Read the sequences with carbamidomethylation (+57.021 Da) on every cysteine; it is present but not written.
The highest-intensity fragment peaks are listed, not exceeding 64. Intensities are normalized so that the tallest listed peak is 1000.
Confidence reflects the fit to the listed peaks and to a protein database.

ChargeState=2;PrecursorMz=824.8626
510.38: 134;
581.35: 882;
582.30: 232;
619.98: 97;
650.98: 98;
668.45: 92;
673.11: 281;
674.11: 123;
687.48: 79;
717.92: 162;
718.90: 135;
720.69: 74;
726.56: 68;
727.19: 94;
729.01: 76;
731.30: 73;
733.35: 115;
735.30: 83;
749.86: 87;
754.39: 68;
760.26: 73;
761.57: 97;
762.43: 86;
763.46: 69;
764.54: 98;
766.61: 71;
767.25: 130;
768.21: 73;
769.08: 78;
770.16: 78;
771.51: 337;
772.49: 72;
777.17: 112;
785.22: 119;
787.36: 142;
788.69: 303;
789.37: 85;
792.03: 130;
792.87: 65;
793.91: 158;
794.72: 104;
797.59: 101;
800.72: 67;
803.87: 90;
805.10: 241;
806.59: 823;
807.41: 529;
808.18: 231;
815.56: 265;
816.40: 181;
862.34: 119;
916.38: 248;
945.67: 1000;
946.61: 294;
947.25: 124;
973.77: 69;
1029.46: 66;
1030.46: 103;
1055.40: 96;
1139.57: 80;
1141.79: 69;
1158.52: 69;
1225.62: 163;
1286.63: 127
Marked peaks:
510.38	y4
733.35	b6
787.36	y6
789.37	y12++
862.34	b7
916.38	y7
1029.46	y8
1286.63	y10
Suggested sequence: AM[Dioxidation]QEQLENYDFTK
Confidence: 0.40
Alternatives: another sequence or form (confidence 0.60)

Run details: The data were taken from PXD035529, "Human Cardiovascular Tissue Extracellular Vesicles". The protein sample was treated with trypsin for digestion. Measured on Orbitrap Fusion Lumos (CID). Fragment tolerance: 0.5 m/z.